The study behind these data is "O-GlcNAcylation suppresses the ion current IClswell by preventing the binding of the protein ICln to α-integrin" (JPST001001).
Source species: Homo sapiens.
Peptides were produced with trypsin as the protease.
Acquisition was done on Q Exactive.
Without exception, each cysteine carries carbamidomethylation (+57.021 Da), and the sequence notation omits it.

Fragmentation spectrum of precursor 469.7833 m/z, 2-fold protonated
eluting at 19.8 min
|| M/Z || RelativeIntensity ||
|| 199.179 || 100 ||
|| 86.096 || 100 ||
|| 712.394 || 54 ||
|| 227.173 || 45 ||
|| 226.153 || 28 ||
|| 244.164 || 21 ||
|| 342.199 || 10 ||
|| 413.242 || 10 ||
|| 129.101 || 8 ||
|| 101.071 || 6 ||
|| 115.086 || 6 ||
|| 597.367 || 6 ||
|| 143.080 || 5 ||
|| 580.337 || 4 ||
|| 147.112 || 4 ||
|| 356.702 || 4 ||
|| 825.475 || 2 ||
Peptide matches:
#1 LLDQPKPK (prob. 0.99)
Modifications: none
Monoisotopic mass: 937.5597 Da
Precursor error: -8.1 ppm
Bond coverage: 5 of 7
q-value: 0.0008
Protein's organism: Homo sapiens
Residues the ladder does not order: Q4-K6
Fragment matches: 86.096 [imm. L/I]; 101.071 [imm. Q]; 129.101 [y1-H2O]; 147.112 [y1]; 199.179 [a2]; 226.153 [y2-H2O]; 227.173 [b2]; 244.164 [y2]; 342.199 [b3]; 356.702 [y6^2]; 413.242 [y7^2]; 580.337 [y5-NH3]; 597.367 [y5]; 712.394 [y6]; 825.475 [y7]